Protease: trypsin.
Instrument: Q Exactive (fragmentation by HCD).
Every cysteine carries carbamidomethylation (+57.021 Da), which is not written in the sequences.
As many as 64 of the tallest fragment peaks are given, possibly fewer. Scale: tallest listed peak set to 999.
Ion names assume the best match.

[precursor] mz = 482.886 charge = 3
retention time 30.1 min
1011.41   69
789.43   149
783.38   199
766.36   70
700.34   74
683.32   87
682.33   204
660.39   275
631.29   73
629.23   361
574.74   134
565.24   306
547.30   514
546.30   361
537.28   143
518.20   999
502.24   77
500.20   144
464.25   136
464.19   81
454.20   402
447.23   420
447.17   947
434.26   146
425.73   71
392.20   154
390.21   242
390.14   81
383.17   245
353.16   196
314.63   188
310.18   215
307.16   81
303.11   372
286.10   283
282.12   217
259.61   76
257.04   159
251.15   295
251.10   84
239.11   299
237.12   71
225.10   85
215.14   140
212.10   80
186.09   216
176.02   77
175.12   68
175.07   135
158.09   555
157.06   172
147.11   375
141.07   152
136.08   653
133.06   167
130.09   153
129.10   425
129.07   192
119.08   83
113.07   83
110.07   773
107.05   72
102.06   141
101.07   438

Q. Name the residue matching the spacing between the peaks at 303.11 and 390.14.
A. The separation is 87.03, consistent with serine (S) at residue mass 87.03.

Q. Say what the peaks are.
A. y2 303.11, y3 390.14, y4 447.17, y5 518.20, y5^2 259.61, y10^2 574.74, y11^2 631.29, b2 186.09, b5 537.28, b6 700.34, y1-CH4SO 102.06, y2-CH4SO 239.11, y4-CH4SO 383.17, y5-CH4SO 454.20, y5-H2O 500.20, y6-NH3 629.23, y6-H2O^2 314.63, b6-H2O 682.33, b6-NH3 683.32, b7-H2O 783.38, b7-H2O^2 392.20, a2 158.09, int(AG) 129.07, int(SH) 225.10, int(IH) 251.15, int(GSH) 282.12, int(AGSH) 353.16, Imm-Q 101.07, Imm-H 110.07, Imm-Y 136.08

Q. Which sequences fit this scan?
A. NAIHTYTQAGSHM[Oxidation] 0.90 or NAIHTYTQAGSH[Oxidation]M 0.10